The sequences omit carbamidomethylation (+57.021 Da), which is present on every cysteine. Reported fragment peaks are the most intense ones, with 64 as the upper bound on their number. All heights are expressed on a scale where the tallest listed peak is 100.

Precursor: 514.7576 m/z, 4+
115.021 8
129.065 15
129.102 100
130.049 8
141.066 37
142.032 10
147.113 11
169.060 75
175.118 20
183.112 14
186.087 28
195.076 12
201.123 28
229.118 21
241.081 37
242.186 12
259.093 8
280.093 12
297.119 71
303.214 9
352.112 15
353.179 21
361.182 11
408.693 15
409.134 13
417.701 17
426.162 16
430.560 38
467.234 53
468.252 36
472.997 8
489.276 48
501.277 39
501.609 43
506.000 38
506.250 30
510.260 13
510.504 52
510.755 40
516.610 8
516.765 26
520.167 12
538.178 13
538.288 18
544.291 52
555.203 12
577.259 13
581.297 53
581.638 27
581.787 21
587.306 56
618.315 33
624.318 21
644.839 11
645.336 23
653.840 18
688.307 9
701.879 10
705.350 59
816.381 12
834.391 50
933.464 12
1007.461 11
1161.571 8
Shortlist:
1) [Glu->pyro-Glu]-EGQEEVLKEVVESEGERK, leaning, 70%
Neutral mass: 2055.001 Da
Interpreted peaks:
115.021 8 ?
129.065 15 ?
129.102 100 y1-H2O
130.049 8 ?
141.066 37 a2
142.032 10 ?
147.113 11 y1
169.060 75 b2
175.118 20 ?
183.112 14 ?
186.087 28 internal GQ
195.076 12 ?
201.123 28 internal EV-CO
229.118 21 internal EV
241.081 37 internal EE-H2O
242.186 12 internal LK
259.093 8 internal EE
280.093 12 b3-NH3
297.119 71 b3
303.214 9 y2
352.112 15 ?
353.179 21 y6 2+
361.182 11 ?
408.693 15 y7-H2O 2+
409.134 13 b4-NH3
417.701 17 y7 2+
426.162 16 b4
430.560 38 y11 3+
467.234 53 y8 2+
468.252 36 y12 3+
472.997 8 ?
489.276 48 y4
501.277 39 y13 3+
501.609 43 y13 3+ 13C
506.000 38 ?
506.250 30 ?
510.260 13 parent-H2O 4+
510.504 52 parent-NH3 4+
510.755 40 parent-NH3 4+ 13C
516.610 8 ?
516.765 26 y9 2+
520.167 12 ?
538.178 13 b5-NH3
538.288 18 ?
544.291 52 y14 3+
555.203 12 b5
577.259 13 ?
581.297 53 ?
581.638 27 ?
581.787 21 ?
587.306 56 y15 3+
618.315 33 y5
624.318 21 ?
644.839 11 ?
645.336 23 y11 2+
653.840 18 ?
688.307 9 ?
701.879 10 y12 2+
705.350 59 y6
816.381 12 y7-H2O
834.391 50 y7
933.464 12 y8
1007.461 11 b9-NH3
1161.571 8 y10

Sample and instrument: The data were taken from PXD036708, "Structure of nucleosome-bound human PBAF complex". Organism of origin: Homo sapiens. Conditions of this sample: strain: Expi293F; material: purified recombinant PBAF complex bound to acetylated nucleosome; treatment: DSS cross-linking with ADP-BeF3. Digestion enzyme: trypsin. Peptides were fragmented with HCD and the spectra were recorded on Q Exactive.